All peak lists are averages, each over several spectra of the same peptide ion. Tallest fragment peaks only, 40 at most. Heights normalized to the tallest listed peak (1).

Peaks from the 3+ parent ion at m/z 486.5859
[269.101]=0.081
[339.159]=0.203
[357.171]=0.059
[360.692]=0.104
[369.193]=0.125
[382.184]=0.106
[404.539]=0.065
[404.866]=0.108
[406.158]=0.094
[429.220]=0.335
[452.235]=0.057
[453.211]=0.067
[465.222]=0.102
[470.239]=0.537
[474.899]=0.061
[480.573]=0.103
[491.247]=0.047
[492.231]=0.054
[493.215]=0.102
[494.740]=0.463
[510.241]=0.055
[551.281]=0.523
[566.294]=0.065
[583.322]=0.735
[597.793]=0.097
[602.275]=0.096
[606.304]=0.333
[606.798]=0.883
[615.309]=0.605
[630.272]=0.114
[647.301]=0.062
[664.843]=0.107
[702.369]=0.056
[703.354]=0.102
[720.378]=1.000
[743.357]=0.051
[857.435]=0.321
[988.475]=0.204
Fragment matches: 369.193 y3 +GHR, 470.239 y4 +T, 583.322 y5 +L, 720.378 y6 +H, 360.692 y6 2+, 857.435 y7 +H, 429.220 y7 2+, 551.281 y9 2+ +IM, 615.309 y10 2+ +Q, 664.843 y11 2+ +V, 357.171 b3 +EVQ, 452.235 y4-H2O, 453.211 y4-NH3, 566.294 y5-NH3, 702.369 y6-H2O, 703.354 y6-NH3, 606.304 y10-H2O 2+, 606.798 y10-NH3 2+, 339.159 b3-H2O, 480.573 precursor-H2O 3+, 269.101 internal-MH, 382.184 internal-IMH, 406.158 internal-MHH, 510.241 internal-QIMH
Putative peptide: EVQIMHHLTGHR (confidence 0.99)
Modifications: none
Molecular formula: C62H100N22O17S
Matched intensity: 80%
Bonds covered: 8 of 11
Order not shown by the fragments: I4-M5, G10-R12

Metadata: Origin (species): Zea mays. Ions fragmented via CID.